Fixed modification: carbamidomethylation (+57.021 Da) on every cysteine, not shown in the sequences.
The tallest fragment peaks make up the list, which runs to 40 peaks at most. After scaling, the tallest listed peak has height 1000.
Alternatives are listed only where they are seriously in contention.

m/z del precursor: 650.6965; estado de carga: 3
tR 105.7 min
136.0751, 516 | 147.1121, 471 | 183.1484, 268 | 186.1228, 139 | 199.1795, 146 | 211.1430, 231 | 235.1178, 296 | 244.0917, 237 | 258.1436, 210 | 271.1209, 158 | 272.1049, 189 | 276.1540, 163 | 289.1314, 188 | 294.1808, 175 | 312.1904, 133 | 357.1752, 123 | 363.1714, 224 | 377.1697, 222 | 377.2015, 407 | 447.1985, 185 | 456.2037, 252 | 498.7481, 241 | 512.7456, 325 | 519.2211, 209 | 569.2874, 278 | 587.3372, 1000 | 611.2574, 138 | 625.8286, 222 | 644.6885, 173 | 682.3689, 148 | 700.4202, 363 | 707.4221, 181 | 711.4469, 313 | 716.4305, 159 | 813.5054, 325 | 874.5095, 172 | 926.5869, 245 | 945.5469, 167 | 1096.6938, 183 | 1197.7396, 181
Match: CKTEPHTGLLLLPITEK (prob. 0.99)
Elemental formula: C87H148N22O26S
Share of listed intensity explained: 76%
Organism: Sparus aurata
Peak annotations: {"y1+": 147.1121, "y2+": 276.1540, "y3+": 377.2015, "y5+": 587.3372, "y6+": 700.4202, "y7+": 813.5054, "y8+": 926.5869, "y10+": 1096.6938, "y11+": 1197.7396, "y13++": 716.4305, "b2+": 289.1314, "b4+": 519.2211, "b6++": 377.1697, "b8++": 456.2037, "b9++": 512.7456, "b10++": 569.2874, "b11++": 625.8286, "b12++": 682.3689, "y2-H2O+": 258.1436, "y13-H2O++": 707.4221, "b2-H2O+": 271.1209, "b2-NH3+": 272.1049, "b8-H2O++": 447.1985, "precursor-H2O+++": 644.6885, "LP-CO internal": 183.1484, "LP internal": 211.1430, "PH internal": 235.1178, "PIT-H2O internal": 294.1808, "PIT internal": 312.1904}

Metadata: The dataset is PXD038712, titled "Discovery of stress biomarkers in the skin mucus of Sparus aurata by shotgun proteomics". Source organism: Sparus aurata. The sample: material: skin mucus; treatment: hypoxia. Proteolysis was carried out with trypsin. Measurements were performed with Q Exactive as the instrument.